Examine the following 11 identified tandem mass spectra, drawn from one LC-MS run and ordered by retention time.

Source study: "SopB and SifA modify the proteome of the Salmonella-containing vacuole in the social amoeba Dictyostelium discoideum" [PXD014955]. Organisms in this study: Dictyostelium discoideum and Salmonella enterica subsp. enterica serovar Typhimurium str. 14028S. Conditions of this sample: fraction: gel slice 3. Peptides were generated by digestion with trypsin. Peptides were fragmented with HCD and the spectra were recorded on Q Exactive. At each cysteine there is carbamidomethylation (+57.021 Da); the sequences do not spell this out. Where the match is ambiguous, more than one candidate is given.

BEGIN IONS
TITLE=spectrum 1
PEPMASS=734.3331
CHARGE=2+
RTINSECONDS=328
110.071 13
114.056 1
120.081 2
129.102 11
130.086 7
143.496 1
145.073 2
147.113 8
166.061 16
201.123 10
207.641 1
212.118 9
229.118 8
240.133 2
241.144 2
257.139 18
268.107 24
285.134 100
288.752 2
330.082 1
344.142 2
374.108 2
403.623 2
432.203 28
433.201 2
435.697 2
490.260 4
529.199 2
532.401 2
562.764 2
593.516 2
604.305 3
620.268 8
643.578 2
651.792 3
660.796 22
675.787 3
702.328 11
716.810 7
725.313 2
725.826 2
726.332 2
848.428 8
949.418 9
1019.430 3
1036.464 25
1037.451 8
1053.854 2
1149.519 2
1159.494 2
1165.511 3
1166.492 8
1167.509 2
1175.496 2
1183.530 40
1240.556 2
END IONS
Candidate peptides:
1. FHFSGSNSNNTQK, probability 99%
Backbone bonds with an ion: 7 of 12
Fragment annotation: Imm-H at 110.071 | Imm-F at 120.081 | y1-H2O at 129.102 | y1-NH3 at 130.086 | y1 at 147.113 | a2 at 257.139 | b2 at 285.134 | b3 at 432.203 | y4 at 490.260 | y5 at 604.305 | y12-H2O++ at 651.792 | y12++ at 660.796 | precursor-NH3++ at 725.826 | precursor-NH3++ isotope at 726.332 | y9 at 949.418 | y10-NH3 at 1019.430 | y10 at 1036.464 | y11-H2O at 1165.511 | y11-NH3 at 1166.492 | b11-H2O at 1175.496 | y11 at 1183.530

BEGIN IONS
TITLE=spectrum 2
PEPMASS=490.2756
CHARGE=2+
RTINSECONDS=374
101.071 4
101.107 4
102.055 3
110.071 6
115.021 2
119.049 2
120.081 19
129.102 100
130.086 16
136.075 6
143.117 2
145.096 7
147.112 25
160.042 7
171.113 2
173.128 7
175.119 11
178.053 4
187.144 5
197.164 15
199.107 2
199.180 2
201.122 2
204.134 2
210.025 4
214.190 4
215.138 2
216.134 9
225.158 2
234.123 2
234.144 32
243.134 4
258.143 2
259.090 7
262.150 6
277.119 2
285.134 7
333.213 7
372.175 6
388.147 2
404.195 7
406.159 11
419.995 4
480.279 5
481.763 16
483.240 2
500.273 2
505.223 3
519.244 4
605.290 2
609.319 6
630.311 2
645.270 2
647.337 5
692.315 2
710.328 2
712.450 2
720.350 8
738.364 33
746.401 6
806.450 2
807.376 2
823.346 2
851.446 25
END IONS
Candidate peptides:
1. KIEEFVSK, probability 99%
Backbone bonds with an ion: 7 of 7
Fragment annotation: a1 at 101.107 | Imm-E at 102.055 | Imm-F at 120.081 | y1-H2O at 129.102 | y1-NH3 at 130.086 | y1 at 147.112 | a2 at 214.190 | internal-IE-CO at 215.138 | y2-H2O at 216.134 | b2-NH3 at 225.158 | y2 at 234.144 | internal-IE at 243.134 | internal-EE at 259.090 | internal-EF at 277.119 | y3 at 333.213 | internal-IEE at 372.175 | internal-EEF-H2O at 388.147 | internal-EEF at 406.159 | y4 at 480.279 | precursor-NH3++ at 481.763 | b4-NH3 at 483.240 | b4 at 500.273 | internal-IEEF at 519.244 | y5 at 609.319 | b5-NH3 at 630.311 | b5 at 647.337 | y6-H2O at 720.350 | y6 at 738.364 | b6 at 746.401 | y7 at 851.446

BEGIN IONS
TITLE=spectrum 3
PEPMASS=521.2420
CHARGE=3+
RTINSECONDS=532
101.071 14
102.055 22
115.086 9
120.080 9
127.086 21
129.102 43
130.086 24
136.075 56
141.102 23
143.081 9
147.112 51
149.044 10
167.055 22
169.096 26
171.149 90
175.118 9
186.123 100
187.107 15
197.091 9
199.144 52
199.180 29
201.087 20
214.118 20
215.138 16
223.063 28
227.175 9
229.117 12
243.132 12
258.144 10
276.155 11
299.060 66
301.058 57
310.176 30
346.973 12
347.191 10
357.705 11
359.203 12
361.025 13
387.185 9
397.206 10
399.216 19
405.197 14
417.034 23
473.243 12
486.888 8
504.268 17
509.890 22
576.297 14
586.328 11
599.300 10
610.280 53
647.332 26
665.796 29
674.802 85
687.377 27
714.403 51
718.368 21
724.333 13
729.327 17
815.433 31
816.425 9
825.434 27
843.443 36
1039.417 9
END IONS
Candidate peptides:
1. NVESFRDDTTSYK, probability 99%
Backbone bonds with an ion: 7 of 12
Fragment annotation: Imm-E at 102.055 | Imm-F at 120.080 | y1-H2O at 129.102 | y1-NH3 at 130.086 | Imm-Y at 136.075 | y1 at 147.112 | a2 at 186.123 | b2-NH3 at 197.091 | b2 at 214.118 | y2 at 310.176 | y3 at 397.206 | y5 at 599.300 | y10++ at 610.280 | y11-H2O++ at 665.796 | y11++ at 674.802 | y12++ at 724.333
Looks chimeric with: ILQTINPSR, 2+, precursor 521.31. Ions: y1 at 175.118 | b2 at 227.175 | y3 at 359.203 | y4 at 473.243 | y5 at 586.328 | y6 at 687.377 | y7 at 815.433

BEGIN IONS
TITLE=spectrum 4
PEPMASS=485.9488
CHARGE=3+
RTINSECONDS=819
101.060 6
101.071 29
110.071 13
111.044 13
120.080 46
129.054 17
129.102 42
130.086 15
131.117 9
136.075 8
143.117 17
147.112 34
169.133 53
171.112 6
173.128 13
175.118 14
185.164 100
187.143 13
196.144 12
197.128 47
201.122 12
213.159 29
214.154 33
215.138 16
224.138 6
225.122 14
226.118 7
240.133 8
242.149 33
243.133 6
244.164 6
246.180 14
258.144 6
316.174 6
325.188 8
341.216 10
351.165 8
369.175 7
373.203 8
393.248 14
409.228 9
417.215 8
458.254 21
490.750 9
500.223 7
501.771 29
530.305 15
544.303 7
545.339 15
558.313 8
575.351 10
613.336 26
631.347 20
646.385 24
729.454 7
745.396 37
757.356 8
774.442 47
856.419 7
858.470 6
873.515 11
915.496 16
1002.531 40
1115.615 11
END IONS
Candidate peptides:
1. VLQLSGINTHFVK, probability 99%
Backbone bonds with an ion: 10 of 12
Fragment annotation: Imm-Q at 101.071 | Imm-H at 110.071 | Imm-F at 120.080 | y1-H2O at 129.102 | y1-NH3 at 130.086 | internal-GI-CO at 143.117 | y1 at 147.112 | internal-GI at 171.112 | internal-LS-CO at 173.128 | a2 at 185.164 | y3++ at 197.128 | internal-LS at 201.122 | b2 at 213.159 | internal-LQ-CO at 214.154 | internal-LSG-H2O at 240.133 | internal-LQ at 242.149 | y2 at 246.180 | internal-LSG at 258.144 | b3 at 341.216 | y6++ at 373.203 | y3 at 393.248 | y8++ at 458.254 | internal-NTHF at 500.223 | y9++ at 501.771 | y4 at 530.305 | y10++ at 558.313 | y5 at 631.347 | y6 at 745.396 | y8 at 915.496 | y9 at 1002.531 | y10 at 1115.615

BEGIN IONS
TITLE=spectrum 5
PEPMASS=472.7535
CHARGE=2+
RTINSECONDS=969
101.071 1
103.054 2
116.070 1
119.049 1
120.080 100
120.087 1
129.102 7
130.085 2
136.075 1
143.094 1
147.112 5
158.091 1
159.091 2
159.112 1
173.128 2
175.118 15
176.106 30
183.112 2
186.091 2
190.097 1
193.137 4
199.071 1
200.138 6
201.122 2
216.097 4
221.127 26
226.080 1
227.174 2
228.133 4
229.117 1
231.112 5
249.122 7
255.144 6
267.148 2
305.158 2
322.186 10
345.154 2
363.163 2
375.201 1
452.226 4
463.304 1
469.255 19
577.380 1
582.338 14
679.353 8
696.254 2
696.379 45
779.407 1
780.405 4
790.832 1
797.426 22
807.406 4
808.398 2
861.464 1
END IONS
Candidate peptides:
1. FTNLFFR, probability 99%
Backbone bonds with an ion: 6 of 6
Fragment annotation: Imm-F at 120.080 | y1-NH3 at 158.091 | y1 at 175.118 | internal-NL-CO at 200.138 | internal-TN at 216.097 | a2 at 221.127 | internal-NL at 228.133 | b2-H2O at 231.112 | b2 at 249.122 | y2-NH3 at 305.158 | y2 at 322.186 | b3-H2O at 345.154 | b3 at 363.163 | internal-NLF at 375.201 | y3-NH3 at 452.226 | y3 at 469.255 | y4 at 582.338 | y5-NH3 at 679.353 | y5 at 696.379 | y6-NH3 at 780.405 | y6 at 797.426

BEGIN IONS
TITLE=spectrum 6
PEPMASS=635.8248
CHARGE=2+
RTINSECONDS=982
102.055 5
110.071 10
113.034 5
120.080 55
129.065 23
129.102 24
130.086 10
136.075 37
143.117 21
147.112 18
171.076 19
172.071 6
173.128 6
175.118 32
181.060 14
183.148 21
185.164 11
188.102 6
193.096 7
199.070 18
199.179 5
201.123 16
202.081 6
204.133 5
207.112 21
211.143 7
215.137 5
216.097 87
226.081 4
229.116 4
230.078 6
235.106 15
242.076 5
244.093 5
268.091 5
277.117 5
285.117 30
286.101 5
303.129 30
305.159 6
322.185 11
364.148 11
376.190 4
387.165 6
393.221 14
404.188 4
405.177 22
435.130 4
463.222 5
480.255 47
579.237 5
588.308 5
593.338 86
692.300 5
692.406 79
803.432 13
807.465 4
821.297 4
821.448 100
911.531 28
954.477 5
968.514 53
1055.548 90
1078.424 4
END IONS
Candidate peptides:
1. TNSFEVISAFR, probability 99%
Backbone bonds with an ion: 9 of 10
Fragment annotation: Imm-E at 102.055 | Imm-F at 120.080 | internal-IS-CO at 173.128 | y1 at 175.118 | a2 at 188.102 | b2-NH3 at 199.070 | internal-IS at 201.123 | internal-NS at 202.081 | internal-SF-CO at 207.112 | b2 at 216.097 | internal-EV at 229.116 | internal-SF at 235.106 | internal-FE at 277.117 | b3-H2O at 285.117 | b3-NH3 at 286.101 | b3 at 303.129 | y2-NH3 at 305.159 | y2 at 322.185 | internal-SFE at 364.148 | y3 at 393.221 | y4 at 480.255 | b5 at 579.237 | y5 at 593.338 | y6 at 692.406 | y7-H2O at 803.432 | y7 at 821.448 | y8 at 968.514 | y9 at 1055.548

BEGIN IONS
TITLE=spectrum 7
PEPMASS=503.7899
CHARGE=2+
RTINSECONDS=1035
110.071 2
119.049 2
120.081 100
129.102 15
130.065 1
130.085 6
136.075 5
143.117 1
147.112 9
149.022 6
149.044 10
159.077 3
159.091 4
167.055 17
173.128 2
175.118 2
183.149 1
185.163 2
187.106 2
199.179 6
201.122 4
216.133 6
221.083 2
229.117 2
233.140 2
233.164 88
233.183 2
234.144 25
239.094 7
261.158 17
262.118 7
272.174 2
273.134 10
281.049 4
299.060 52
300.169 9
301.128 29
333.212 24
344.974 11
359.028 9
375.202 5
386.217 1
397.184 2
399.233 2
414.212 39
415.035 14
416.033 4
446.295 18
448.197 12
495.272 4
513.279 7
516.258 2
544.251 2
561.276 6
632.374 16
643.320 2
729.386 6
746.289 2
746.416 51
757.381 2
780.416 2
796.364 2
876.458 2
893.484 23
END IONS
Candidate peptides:
1. LFNWLVSK, probability 99%
Backbone bonds with an ion: 7 of 7
Fragment annotation: Imm-F at 120.081 | y1-H2O at 129.102 | y1-NH3 at 130.085 | y1 at 147.112 | Imm-W at 159.091 | internal-VS at 187.106 | y2-H2O at 216.133 | a2 at 233.164 | y2 at 234.144 | b2 at 261.158 | internal-FN at 262.118 | internal-WL-CO at 272.174 | internal-NW-CO at 273.134 | internal-WL at 300.169 | internal-NW at 301.128 | y3 at 333.212 | b3 at 375.202 | internal-NWL at 414.212 | y4 at 446.295 | internal-FNW at 448.197 | precursor-NH3++ at 495.272 | internal-NWLV at 513.279 | b4-NH3 at 544.251 | b4 at 561.276 | y5 at 632.374 | y6-NH3 at 729.386 | y6 at 746.416 | y7-NH3 at 876.458 | y7 at 893.484

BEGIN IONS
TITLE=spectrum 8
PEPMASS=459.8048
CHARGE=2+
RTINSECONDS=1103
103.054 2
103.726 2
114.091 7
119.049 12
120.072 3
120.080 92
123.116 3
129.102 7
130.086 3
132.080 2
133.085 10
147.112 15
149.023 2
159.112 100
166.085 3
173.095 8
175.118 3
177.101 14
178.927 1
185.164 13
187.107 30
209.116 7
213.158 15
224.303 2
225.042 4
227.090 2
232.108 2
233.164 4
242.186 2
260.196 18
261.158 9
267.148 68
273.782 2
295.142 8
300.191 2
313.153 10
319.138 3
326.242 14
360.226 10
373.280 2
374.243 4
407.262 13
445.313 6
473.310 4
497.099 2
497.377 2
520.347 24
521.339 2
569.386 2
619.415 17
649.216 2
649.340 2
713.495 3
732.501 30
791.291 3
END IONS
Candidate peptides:
1. SVLVLFLK, probability 99%
Backbone bonds with an ion: 6 of 7
Fragment annotation: Imm-F at 120.080 | y1-H2O at 129.102 | y1-NH3 at 130.086 | y1 at 147.112 | a2 at 159.112 | internal-VL-CO at 185.164 | b2 at 187.107 | internal-VL at 213.158 | internal-LF-CO at 233.164 | y2-H2O at 242.186 | y2 at 260.196 | internal-LF at 261.158 | b3 at 300.191 | internal-LVL at 326.242 | internal-VLF at 360.226 | internal-LFL at 374.243 | y3 at 407.262 | internal-LVLF at 473.310 | y4 at 520.347 | y5 at 619.415 | y6 at 732.501

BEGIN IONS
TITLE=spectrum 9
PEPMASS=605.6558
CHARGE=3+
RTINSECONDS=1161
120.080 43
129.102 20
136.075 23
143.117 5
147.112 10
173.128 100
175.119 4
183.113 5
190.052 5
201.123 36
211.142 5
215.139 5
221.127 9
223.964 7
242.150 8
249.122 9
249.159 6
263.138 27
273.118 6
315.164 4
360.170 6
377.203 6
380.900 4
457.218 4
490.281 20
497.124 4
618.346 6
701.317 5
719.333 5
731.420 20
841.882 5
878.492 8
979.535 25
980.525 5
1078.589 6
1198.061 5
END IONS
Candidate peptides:
1. SIASNYTVTFLQITEK, probability 99%
Backbone bonds with an ion: 9 of 15
Fragment annotation: Imm-F at 120.080 | y1-H2O at 129.102 | Imm-Y at 136.075 | y1 at 147.112 | a2 at 173.128 | b2-H2O at 183.113 | b2 at 201.123 | internal-IT at 215.139 | internal-TF-CO at 221.127 | internal-LQ at 242.150 | internal-TF at 249.122 | internal-ASN at 273.118 | y3-NH3 at 360.170 | y3 at 377.203 | y4 at 490.281 | y5 at 618.346 | b7-H2O at 719.333 | y6 at 731.420 | y7 at 878.492 | y8 at 979.535 | y9 at 1078.589

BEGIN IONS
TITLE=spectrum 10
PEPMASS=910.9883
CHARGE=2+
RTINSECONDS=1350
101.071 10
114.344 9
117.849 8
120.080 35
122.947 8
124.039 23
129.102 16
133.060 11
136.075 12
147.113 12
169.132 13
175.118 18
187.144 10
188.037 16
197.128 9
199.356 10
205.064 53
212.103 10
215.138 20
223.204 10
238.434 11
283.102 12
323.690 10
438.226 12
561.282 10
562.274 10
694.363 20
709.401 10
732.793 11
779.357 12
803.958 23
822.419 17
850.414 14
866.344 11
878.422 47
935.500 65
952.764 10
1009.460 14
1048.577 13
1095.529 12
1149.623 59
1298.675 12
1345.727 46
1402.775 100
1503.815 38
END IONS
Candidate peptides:
1. GM(+15.99)LTGPVTILQWSFVR, probability 99%
Backbone bonds with an ion: 10 of 15
Fragment annotation: Imm-Q at 101.071 | Imm-F at 120.080 | internal-PV-CO at 169.132 | y1 at 175.118 | internal-LT-CO at 187.144 | internal-PV at 197.128 | b2 at 205.064 | internal-LT at 215.138 | y5 at 694.363 | y6 at 822.419 | y7 at 935.500 | y8 at 1048.577 | y9 at 1149.623 | y11 at 1345.727 | y12 at 1402.775 | y13 at 1503.815

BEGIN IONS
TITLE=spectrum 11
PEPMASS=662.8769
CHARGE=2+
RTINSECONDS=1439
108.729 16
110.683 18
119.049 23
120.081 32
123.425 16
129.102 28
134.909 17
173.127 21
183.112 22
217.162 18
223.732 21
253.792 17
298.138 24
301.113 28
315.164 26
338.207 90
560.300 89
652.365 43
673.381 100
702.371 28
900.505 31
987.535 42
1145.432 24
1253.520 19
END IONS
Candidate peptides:
1. (-17.03)-QILSNLIDNAIK, probability 90%
Backbone bonds with an ion: 4 of 11
Fragment annotation: y1-H2O at 129.102 | internal-DNA at 301.113 | internal-LSN at 315.164 | b3 at 338.207 | y5 at 560.300 | b6 at 652.365 | y6 at 673.381 | y8 at 900.505 | y9 at 987.535